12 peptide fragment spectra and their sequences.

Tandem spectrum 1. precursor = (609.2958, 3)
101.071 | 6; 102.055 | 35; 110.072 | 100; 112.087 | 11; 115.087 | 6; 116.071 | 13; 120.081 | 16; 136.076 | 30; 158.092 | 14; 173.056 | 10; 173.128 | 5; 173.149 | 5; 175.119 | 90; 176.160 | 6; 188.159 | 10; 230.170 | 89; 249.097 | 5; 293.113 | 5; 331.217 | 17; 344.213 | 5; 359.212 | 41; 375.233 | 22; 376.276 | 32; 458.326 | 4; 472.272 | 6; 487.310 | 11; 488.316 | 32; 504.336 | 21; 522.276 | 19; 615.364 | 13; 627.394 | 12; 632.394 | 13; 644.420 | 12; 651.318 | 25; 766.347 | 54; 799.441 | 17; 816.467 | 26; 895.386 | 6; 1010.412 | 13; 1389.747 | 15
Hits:
1. (+229.16)-EYEDEDGDRITVR | 99%
Modifications: a TMT 6/10/11-plex tag on the N-terminus
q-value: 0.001
Matched peaks: imm E at 102.055, imm R-NH3 at 112.087, imm Y at 136.076, y1-NH3 at 158.092, DG internal at 173.056, y1 at 175.119, cleaved tag at 230.170, YE internal at 293.113, a1 at 331.217, b1 at 359.212, y3 at 375.233, y4 at 488.316, b2 at 522.276, y5-NH3 at 627.394, y5 at 644.420, b3 at 651.318, b4 at 766.347, y7-NH3 at 799.441, y7 at 816.467, b5 at 895.386, b6 at 1010.412

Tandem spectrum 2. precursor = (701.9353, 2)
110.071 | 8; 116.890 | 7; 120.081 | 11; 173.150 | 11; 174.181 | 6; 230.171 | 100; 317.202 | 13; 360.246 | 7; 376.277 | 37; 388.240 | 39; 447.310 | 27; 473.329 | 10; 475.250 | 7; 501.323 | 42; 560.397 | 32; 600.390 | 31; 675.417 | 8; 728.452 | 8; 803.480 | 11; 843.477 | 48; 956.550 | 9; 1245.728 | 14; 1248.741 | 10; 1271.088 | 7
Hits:
1. (+229.16)-SALVQDLAK(+229.16) | 99%
Modifications: a TMT 6/10/11-plex tag on the N-terminus and a TMT 6/10/11-plex tag on K9
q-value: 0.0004
Matched peaks: cleaved tag at 230.171, b1 at 317.202, a2 at 360.246, y1 at 376.277, b2 at 388.240, y2 at 447.310, a3 at 473.329, b3 at 501.323, y3 at 560.397, b4 at 600.390, y4 at 675.417, b5 at 728.452, y5 at 803.480, b6 at 843.477, b7 at 956.550

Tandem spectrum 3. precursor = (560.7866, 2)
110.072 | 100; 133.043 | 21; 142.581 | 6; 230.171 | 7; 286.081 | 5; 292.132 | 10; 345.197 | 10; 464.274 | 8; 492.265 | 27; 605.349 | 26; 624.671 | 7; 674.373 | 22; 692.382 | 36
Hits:
1. (+229.16)-DFLSHC(+57.02)L | 98%
Modifications: a TMT 6/10/11-plex tag on the N-terminus and carbamidomethylation on C6
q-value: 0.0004
Matched peaks: imm H at 110.072, imm C(cam) at 133.043, cleaved tag at 230.171, y2 at 292.132, b1 at 345.197, a2 at 464.274, b2 at 492.265, b3 at 605.349, b4-H2O at 674.373, b4 at 692.382

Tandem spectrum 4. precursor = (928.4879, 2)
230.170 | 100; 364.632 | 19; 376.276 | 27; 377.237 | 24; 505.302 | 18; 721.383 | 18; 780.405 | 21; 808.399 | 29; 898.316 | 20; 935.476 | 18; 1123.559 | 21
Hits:
1. (+229.16)-FQESSISDEVEK(+229.16) | 99%
Modifications: a TMT 6/10/11-plex tag on the N-terminus and a TMT 6/10/11-plex tag on K12
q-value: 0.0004
Matched peaks: cleaved tag at 230.170, y1 at 376.276, b1 at 377.237, b2 at 505.302, b4 at 721.383, a5 at 780.405, b5 at 808.399, y6 at 935.476, b8 at 1123.559

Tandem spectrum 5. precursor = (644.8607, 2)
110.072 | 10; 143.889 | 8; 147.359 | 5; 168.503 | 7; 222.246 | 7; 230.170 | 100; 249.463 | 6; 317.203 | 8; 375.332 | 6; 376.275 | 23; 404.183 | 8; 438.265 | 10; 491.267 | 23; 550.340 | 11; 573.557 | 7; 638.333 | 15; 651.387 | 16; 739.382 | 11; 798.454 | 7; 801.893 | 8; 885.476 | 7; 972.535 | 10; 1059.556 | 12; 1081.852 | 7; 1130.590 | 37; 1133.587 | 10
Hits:
1. (+229.16)-SSSFTSSK(+229.16) | 99%
Modifications: a TMT 6/10/11-plex tag on the N-terminus and a TMT 6/10/11-plex tag on K8
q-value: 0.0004
Matched peaks: cleaved tag at 230.170, b1 at 317.203, y1 at 376.275, b3 at 491.267, y3 at 550.340, b4 at 638.333, y4 at 651.387, b5 at 739.382, y5 at 798.454

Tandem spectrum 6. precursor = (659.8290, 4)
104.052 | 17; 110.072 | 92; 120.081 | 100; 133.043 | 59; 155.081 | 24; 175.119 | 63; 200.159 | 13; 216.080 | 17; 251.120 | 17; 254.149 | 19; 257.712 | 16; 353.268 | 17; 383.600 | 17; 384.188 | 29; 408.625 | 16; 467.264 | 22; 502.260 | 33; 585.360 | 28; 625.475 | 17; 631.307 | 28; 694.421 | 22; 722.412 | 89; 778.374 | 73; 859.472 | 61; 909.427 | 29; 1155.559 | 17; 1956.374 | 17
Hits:
1. (+229.16)-QNLHHPGVVNLEC(+57.02)MFETPER | 90%
Modifications: a TMT 6/10/11-plex tag on the N-terminus and carbamidomethylation on C13
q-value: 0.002
Matched peaks: imm M at 104.052, imm H at 110.072, imm F at 120.081, imm C(cam) at 133.043, PG internal at 155.081, y1 at 175.119, PGV internal at 254.149, y3-NH3 at 384.188, PGVVN internal at 467.264, y4 at 502.260, b3 at 585.360, y5 at 631.307, a4 at 694.421, b4 at 722.412, y6 at 778.374, b5 at 859.472, y7 at 909.427

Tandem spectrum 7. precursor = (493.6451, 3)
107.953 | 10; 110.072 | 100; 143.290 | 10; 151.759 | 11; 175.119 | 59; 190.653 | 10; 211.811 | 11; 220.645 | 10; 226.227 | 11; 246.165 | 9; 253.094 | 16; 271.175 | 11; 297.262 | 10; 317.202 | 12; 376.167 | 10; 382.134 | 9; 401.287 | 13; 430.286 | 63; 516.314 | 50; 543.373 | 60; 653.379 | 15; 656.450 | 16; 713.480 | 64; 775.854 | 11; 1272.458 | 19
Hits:
1. (+229.16)-SLLLGIHDIIR | 99%
Modifications: a TMT 6/10/11-plex tag on the N-terminus
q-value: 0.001
Matched peaks: imm H at 110.072, y1 at 175.119, HD internal at 253.094, y2-NH3 at 271.175, b1 at 317.202, y3 at 401.287, b2 at 430.286, y4 at 516.314, b3 at 543.373, y5 at 653.379, b4 at 656.450, b5 at 713.480

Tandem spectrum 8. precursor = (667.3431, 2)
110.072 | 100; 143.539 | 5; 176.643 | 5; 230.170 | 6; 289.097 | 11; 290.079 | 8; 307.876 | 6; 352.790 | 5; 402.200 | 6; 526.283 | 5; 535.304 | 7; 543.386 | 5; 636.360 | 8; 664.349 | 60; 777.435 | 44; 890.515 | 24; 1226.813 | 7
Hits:
1. (+229.16)-SFAELLHQC(+57.02) | 95%
Modifications: a TMT 6/10/11-plex tag on the N-terminus and carbamidomethylation on C9
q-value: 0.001
Matched peaks: imm H at 110.072, cleaved tag at 230.170, y2-H2O at 289.097, y2-NH3 at 290.079, b3 at 535.304, b4 at 664.349, b5 at 777.435, b6 at 890.515

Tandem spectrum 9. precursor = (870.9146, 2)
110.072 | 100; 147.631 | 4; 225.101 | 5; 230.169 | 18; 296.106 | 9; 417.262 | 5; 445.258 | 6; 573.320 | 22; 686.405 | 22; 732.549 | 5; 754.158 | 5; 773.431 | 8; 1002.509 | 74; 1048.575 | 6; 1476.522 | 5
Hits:
1. (+229.16)-SQQLSNDHIC(+57.02)YF | 85%
Modifications: a TMT 6/10/11-plex tag on the N-terminus and carbamidomethylation on C10
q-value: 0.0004
Matched peaks: imm H at 110.072, cleaved tag at 230.169, a2 at 417.262, b2 at 445.258, b3 at 573.320, b4 at 686.405, b5 at 773.431, b7 at 1002.509

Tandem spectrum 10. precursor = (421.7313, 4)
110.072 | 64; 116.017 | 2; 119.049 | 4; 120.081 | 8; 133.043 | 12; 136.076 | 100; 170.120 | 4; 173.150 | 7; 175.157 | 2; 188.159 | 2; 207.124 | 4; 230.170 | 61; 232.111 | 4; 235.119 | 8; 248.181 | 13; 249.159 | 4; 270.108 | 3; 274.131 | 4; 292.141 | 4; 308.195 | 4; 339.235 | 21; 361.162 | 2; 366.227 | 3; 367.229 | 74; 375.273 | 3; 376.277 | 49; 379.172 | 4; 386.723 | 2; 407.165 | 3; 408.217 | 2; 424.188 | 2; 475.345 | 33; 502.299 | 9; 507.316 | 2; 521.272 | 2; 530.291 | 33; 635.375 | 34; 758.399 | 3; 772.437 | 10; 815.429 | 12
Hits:
1. (+229.16)-HYIDGPHC(+57.02)VK(+229.16) | 99%
Modifications: a TMT 6/10/11-plex tag on the N-terminus, carbamidomethylation on C8 and a TMT 6/10/11-plex tag on K10
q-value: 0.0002
Matched peaks: imm H at 110.072, imm C(cam) at 133.043, imm Y at 136.076, PH-CO internal at 207.124, cleaved tag at 230.170, PH internal at 235.119, DGP internal at 270.108, GPH internal at 292.141, a1 at 339.235, b1 at 367.229, y1 at 376.277, y4++ at 386.723, DGPH internal at 407.165, b5++ at 408.217, y2 at 475.345, a2 at 502.299, y7++ at 521.272, b2 at 530.291, y3 at 635.375, b4 at 758.399, y4 at 772.437, b5 at 815.429

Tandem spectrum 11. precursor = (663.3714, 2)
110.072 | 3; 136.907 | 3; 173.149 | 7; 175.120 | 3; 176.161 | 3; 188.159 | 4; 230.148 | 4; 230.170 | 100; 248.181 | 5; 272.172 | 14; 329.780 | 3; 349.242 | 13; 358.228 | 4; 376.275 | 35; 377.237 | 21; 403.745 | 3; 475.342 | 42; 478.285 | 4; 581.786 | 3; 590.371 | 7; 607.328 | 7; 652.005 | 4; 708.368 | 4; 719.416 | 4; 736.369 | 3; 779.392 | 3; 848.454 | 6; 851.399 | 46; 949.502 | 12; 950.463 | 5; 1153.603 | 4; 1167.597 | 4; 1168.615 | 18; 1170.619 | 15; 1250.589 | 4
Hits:
1. (+229.16)-FTEEDVK(+229.16) | 99%
Modifications: a TMT 6/10/11-plex tag on the N-terminus and a TMT 6/10/11-plex tag on K7
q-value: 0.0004
Matched peaks: cleaved tag at 230.170, a1 at 349.242, y1 at 376.275, b1 at 377.237, y2 at 475.342, b2 at 478.285, y3 at 590.371, b3 at 607.328, y4 at 719.416, b4 at 736.369, y5 at 848.454, b5 at 851.399, y6 at 949.502, b6 at 950.463

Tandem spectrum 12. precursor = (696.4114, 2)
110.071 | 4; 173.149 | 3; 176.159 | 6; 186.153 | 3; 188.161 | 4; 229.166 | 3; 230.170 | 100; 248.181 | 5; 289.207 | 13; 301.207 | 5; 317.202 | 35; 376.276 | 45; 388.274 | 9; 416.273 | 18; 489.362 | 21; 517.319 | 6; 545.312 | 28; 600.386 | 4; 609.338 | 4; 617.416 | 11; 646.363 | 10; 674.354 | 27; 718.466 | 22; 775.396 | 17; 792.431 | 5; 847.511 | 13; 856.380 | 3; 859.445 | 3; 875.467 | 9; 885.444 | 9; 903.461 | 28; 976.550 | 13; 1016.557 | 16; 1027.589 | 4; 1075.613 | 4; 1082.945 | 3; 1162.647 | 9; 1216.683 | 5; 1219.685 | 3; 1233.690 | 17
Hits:
1. (+229.16)-SVEETQIK(+229.16) | 99%
Modifications: a TMT 6/10/11-plex tag on the N-terminus and a TMT 6/10/11-plex tag on K8
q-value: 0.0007
Matched peaks: cleaved tag at 230.170, a1 at 289.207, b1 at 317.202, y1 at 376.276, a2 at 388.274, b2 at 416.273, y2 at 489.362, a3 at 517.319, b3 at 545.312, y3-NH3 at 600.386, y3 at 617.416, a4 at 646.363, b4 at 674.354, y4 at 718.466, b5 at 775.396, y5 at 847.511, a6 at 875.467, b6-H2O at 885.444, b6 at 903.461, y6 at 976.550, b7 at 1016.557, y7 at 1075.613

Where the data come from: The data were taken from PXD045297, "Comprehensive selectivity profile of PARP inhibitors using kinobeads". The material is from Homo sapiens. Digestion enzyme: trypsin.